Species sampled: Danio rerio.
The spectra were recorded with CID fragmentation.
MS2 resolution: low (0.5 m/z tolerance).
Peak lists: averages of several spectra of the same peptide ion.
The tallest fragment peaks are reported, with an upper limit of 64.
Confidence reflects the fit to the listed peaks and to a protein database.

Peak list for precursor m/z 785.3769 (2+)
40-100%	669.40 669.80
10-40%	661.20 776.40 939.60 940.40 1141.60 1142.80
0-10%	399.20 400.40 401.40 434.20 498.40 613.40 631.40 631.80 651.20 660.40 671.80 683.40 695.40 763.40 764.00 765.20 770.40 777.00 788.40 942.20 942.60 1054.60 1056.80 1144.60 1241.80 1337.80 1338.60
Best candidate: MTPVSDPSSFSSLSK
Confidence: 90%
Competing matches: -
Chemical formula: C67H108N16O25S | Share of listed intensity explained: 57% | Backbone bonds with an ion: 5 of 14 | Residues whose order the peaks leave open: M1-T2, P3-V4, P7-S11, S12-K15
Fragment annotation:
  434.20 y4+
  498.40 b5-H2O+
  613.40 b6-H2O+
  631.40 b6+
  660.40 y13-H2O++
  669.40 y13++
  776.40 parent-H2O++
  939.60 y9+
  940.40 y9+ M+1
  1054.60 y10+
  1141.60 y11+
  1337.80 y13+